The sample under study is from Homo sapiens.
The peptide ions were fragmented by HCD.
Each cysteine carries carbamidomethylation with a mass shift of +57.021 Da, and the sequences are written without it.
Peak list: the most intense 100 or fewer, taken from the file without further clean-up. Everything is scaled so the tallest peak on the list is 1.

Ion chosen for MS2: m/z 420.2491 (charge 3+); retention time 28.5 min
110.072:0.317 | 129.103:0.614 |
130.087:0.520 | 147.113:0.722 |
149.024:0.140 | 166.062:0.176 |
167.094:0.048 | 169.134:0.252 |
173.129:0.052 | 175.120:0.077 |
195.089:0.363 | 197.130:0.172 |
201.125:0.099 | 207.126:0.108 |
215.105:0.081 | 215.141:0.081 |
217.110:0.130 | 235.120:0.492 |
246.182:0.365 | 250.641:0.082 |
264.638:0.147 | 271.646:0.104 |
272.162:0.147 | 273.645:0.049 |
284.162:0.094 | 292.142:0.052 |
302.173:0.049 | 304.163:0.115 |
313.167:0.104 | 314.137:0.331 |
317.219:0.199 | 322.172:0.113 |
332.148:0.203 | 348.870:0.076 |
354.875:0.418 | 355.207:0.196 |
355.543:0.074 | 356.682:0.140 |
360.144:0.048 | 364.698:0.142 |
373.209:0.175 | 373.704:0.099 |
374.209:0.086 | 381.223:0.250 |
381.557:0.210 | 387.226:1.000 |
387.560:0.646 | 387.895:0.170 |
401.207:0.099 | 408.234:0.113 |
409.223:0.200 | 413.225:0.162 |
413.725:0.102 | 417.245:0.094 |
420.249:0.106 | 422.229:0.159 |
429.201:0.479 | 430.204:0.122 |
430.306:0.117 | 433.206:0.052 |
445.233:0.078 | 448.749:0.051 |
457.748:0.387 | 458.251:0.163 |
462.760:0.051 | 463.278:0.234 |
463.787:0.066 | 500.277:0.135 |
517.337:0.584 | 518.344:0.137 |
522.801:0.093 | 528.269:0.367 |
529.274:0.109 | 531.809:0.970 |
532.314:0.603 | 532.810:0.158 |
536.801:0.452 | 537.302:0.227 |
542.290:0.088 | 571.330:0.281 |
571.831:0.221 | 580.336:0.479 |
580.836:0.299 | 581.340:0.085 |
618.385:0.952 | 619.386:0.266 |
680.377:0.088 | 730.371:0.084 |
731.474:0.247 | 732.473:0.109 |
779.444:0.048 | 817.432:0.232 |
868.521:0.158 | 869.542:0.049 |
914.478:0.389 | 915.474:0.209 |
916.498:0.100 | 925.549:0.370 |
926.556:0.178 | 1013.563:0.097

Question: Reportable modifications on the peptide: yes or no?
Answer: The answer is no.

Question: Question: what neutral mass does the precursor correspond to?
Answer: 1257.725 Da. Working: subtract the proton mass 1.00728 from the m/z, then multiply by 3.

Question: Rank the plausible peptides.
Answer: VPHGHITSLAVK (99%)

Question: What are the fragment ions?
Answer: 147.113 [y1+], 246.182 [y2+], 317.219 [y3+], 430.306 [y4+], 517.337 [y5+], 618.385 [y6+], 731.474 [y7+], 868.521 [y8+], 925.549 [y9+], 463.278 [y9++], 531.809 [y10++], 354.875 [y10+++], 580.336 [y11++], 387.226 [y11+++], 197.130 [b2+], 528.269 [b5+], 264.638 [b5++], 1013.563 [b10+], 129.103 [y1-H2O+], 130.087 [y1-NH3+], 522.801 [y10-H2O++], 571.330 [y11-H2O++], 462.760 [b9-H2O++], 169.134 [a2+], 500.277 [a5+], 420.249 [precursor+++], 167.094 [internal-HG-CO], 173.129 [internal-SL-CO], 195.089 [internal-HG], 201.125 [internal-SL], 207.126 [internal-PH-CO], 215.141 [internal-IT], 235.120 [internal-PH], 272.162 [internal-SLA], 284.162 [internal-ITS-H2O], 292.142 [internal-PHG], 302.173 [internal-ITS], 332.148 [internal-HGH], 373.209 [internal-TSLA], 409.223 [internal-GHIT], 429.201 [internal-PHGH], 445.233 [internal-HGHI], 110.072 [imm. H], 355.207 [y10+++ iso1], 355.543 [y10+++ iso2], 374.209 [internal-TSLA iso1], 387.560 [y11+++ iso1], 387.895 [y11+++ iso2], 430.204 [internal-PHGH iso1], 518.344 [y5+ iso1], 529.274 [b5+ iso1], 532.314 [y10++ iso1], 571.831 [y11-H2O++ iso1], 580.836 [y11++ iso1], 581.340 [y11++ iso2], 619.386 [y6+ iso1], 732.473 [y7+ iso1], 926.556 [y9+ iso1]